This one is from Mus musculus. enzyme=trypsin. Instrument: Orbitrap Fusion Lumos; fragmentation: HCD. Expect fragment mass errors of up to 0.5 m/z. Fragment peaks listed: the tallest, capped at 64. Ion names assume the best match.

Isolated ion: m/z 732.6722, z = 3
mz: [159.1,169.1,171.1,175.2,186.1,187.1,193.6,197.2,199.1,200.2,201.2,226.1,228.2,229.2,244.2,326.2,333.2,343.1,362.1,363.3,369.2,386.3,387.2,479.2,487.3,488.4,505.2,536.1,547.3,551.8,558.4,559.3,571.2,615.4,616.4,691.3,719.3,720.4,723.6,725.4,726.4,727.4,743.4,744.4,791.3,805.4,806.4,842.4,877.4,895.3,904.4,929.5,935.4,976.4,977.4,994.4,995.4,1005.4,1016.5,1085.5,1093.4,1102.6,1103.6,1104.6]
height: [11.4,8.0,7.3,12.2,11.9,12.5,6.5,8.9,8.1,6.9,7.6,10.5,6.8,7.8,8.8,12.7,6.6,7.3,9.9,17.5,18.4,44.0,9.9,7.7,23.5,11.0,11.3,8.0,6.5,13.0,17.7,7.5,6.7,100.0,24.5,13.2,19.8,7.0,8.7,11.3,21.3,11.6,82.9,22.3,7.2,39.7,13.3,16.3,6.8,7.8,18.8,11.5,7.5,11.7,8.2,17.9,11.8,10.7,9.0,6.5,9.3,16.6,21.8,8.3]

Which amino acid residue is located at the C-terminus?
Residue: arginine (R).

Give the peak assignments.
- 175.2: y1 +R
- 386.3: y4 +PGG
- 193.6: y4++
- 487.3: y5 +T
- 244.2: y5++
- 558.4: y6 +A
- 615.4: y7 +G
- 743.4: y8 +Q
- 842.4: y9 +V
- 929.5: y10 +S
- 1016.5: y11 +S
- 1103.6: y12 +S
- 186.1: b2 +GQ
- 895.3: b9
- 994.4: b10 +V
- 1093.4: b11 +V
- 547.3: b11++
- 369.2: y4-NH3
- 725.4: y8-H2O
- 726.4: y8-NH3
- 1085.5: y12-H2O
- 169.1: b2-NH3
- 226.1: b3-NH3
- 976.4: b10-H2O
- 387.2: y4 13C
- 559.3: y6 13C
- 616.4: y7 13C
- 744.4: y8 13C
- 995.4: b10 13C
- 1104.6: y12 13C

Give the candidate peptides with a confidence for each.
GQGPCYDSSVVSSSVQGATPGGR - high, 99%

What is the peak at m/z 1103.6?
The peak at m/z 1103.6 is y12: the last 12 residues (SSSVQGATPGGR), charge 1+.